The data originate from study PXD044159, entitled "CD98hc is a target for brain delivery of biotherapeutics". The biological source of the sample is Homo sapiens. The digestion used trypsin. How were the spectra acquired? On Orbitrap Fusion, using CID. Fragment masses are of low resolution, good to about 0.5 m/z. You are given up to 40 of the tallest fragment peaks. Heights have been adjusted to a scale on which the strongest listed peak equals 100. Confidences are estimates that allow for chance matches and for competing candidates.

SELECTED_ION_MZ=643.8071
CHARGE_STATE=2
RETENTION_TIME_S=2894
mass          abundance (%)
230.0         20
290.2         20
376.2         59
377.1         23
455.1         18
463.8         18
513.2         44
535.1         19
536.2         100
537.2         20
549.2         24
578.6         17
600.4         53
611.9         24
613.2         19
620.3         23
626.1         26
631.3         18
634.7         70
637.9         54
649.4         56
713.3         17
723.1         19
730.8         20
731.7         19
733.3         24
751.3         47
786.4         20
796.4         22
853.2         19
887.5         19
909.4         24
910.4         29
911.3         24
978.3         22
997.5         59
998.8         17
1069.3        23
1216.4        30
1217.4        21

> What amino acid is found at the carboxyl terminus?
K = lysine.

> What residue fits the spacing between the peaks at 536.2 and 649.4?
Gap of 113.2 observed, consistent with residue mass 113.1 for leucine or isoleucine (L/I).

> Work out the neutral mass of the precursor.
1285.600 Da, the result of (m/z minus 1.00728) times 2.

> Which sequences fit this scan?
  C[+57.0215]ESGGFIC[+57.0215]K[+229.1629] (99%)

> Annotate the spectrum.
290.2: b2 | 376.2: y1 | 377.1: b3 | 536.2: y2 | 537.2: y2 iso1 | 631.3: y3-H2O | 634.7: prec-H2O++ | 649.4: y3 | 733.3: b7-H2O | 751.3: b7 | 796.4: y4 | 910.4: y6 | 911.3: b8 | 997.5: y7

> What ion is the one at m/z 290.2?
m/z 290.2 is b2: the first 2 residues (CE), charge 1+.

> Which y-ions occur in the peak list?
y1, y2, y3, y4, y6 and y7.

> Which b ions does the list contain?
b2, b3, b7 and b8.